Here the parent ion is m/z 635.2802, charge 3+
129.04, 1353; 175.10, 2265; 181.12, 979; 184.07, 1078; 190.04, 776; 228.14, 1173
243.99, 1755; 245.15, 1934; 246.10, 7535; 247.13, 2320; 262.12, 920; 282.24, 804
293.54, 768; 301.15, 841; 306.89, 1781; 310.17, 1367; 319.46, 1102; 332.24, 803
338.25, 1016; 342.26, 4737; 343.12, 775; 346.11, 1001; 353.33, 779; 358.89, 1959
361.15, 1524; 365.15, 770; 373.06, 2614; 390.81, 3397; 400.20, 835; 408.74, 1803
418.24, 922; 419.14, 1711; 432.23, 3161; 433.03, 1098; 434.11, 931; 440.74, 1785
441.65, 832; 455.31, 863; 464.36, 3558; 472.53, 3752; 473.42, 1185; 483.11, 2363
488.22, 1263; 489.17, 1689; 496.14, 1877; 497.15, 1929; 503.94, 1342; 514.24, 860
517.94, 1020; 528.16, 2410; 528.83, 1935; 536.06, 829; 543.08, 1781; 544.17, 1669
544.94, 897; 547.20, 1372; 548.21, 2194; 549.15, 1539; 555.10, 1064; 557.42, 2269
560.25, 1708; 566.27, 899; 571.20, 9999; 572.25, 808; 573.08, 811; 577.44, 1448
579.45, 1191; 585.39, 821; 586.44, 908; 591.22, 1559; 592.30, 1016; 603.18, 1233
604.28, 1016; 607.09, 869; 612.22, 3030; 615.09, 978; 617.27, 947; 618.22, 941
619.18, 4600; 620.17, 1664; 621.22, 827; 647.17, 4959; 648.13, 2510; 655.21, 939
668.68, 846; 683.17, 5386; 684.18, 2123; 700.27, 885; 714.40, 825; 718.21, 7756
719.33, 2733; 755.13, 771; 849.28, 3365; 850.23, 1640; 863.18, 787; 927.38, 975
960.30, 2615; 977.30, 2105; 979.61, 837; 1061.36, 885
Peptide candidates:
  (ac)-M(ox)RHEAPM(ox)QMASAQDAR (99%)
Monoisotopic mass: 1902.8135 Da | Mass error: +2.8 ppm | Share of listed intensity explained: 41% | Bond coverage: 15 of 15 | Protein: Ras-related protein Rab-3C (Rab3c, P62823) | Residues: 1-16 | Taxon: Mus musculus | Measured neutral mass: 1902.819 Da
Interpreted peaks: 175.10 = y1+, 190.04 = b1+, 246.10 = y2+, 342.26 = b5++, 346.11 = b2+, 361.15 = y3+, 390.81 = b6++, 464.36 = b7++, 472.53 = b12+++, 483.11 = b3+, 489.17 = y4+, 528.16 = b8++, 560.25 = y5+, 612.22 = b4+, 647.17 = y6+, 648.13 = y6+ isotope, 655.21 = a5+, 683.17 = b5+, 684.18 = b5+ isotope, 700.27 = y7-H2O+, 718.21 = y7+, 719.33 = y7+ isotope, 849.28 = y8+, 850.23 = y8+ isotope, 927.38 = b7+, 977.30 = y9+

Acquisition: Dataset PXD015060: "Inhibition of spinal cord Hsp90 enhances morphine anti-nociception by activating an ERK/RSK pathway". Organism(s): Mus musculus. Experimental condition: material: spinal cord lysate; extract: SDS-PAGE gel slice, in-gel trypsin digest. These spectra were measured on Orbitrap Fusion Lumos. Fragment masses are of low resolution, good to about 0.5 m/z.